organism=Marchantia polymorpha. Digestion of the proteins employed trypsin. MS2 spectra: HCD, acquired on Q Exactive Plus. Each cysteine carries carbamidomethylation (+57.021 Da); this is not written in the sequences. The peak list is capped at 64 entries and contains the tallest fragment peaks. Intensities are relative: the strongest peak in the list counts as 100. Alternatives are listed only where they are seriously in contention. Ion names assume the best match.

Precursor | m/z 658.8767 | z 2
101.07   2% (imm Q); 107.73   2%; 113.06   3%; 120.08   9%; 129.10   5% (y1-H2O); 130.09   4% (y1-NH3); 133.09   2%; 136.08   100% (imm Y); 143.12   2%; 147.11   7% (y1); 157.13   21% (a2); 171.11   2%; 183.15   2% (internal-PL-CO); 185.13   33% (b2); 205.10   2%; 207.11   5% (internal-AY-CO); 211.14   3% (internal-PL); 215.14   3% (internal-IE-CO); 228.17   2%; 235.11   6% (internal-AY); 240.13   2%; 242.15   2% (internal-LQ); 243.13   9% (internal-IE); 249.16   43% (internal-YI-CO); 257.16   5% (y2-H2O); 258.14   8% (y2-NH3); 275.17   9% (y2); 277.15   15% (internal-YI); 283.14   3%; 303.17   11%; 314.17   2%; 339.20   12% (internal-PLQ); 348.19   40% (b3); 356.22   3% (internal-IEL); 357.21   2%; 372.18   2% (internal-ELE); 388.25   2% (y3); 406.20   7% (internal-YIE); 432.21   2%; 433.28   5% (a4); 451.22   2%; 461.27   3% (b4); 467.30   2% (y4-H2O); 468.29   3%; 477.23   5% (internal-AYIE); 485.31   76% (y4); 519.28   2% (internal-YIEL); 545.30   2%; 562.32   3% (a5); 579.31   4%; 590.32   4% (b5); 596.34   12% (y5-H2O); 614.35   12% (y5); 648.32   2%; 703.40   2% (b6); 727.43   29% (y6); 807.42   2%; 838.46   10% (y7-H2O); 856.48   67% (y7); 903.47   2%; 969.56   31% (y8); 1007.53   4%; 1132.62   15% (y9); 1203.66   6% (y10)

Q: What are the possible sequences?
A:
* LAYIELEPLQK | near certain

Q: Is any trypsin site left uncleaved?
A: Zero.

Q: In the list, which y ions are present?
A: y1, y2, y3, y4, y5, y6, y7, y8, y9 and y10.